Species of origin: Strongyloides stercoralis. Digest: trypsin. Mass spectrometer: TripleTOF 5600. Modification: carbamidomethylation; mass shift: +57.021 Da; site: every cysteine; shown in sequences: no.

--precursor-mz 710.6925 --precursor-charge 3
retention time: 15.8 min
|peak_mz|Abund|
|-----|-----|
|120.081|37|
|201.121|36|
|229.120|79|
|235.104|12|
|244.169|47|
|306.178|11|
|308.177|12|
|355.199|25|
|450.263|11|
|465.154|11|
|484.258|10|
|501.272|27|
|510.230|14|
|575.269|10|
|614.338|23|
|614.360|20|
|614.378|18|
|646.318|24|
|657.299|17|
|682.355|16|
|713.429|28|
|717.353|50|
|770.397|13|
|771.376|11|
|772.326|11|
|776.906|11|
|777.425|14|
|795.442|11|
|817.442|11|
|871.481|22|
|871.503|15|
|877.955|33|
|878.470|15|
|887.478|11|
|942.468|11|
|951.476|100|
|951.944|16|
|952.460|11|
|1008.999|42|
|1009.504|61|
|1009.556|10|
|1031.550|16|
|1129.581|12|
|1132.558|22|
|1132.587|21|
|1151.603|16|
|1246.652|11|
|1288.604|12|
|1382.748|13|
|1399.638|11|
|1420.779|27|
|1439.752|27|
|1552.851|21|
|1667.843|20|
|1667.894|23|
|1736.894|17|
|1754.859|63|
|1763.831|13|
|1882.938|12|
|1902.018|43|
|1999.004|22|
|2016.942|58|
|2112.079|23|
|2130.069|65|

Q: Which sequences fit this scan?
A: IDFSDIGHITCGTVIQEPK (very high, 99%)

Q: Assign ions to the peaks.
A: 120.081 Imm-F; 201.121 a2; 229.120 b2; 244.169 y2; 355.199 y3-18; 501.272 y4; 614.338 y11-18(2+); 614.360 y5; 713.429 y6; 776.906 y14(2+); 871.481 y8; 877.955 y16(2+); 942.468 y17-18(2+); 951.476 y17(2+); 1008.999 y18(2+); 1009.504 y18(2+) isotope; 1132.558 y10; 1399.638 b13-18; 1439.752 y13; 1552.851 y14; 1667.843 y15; 1736.894 y16-18; 1754.859 y16; 1999.004 y18-18; 2016.942 y18; 2130.069 precursor

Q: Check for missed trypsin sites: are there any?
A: Zero.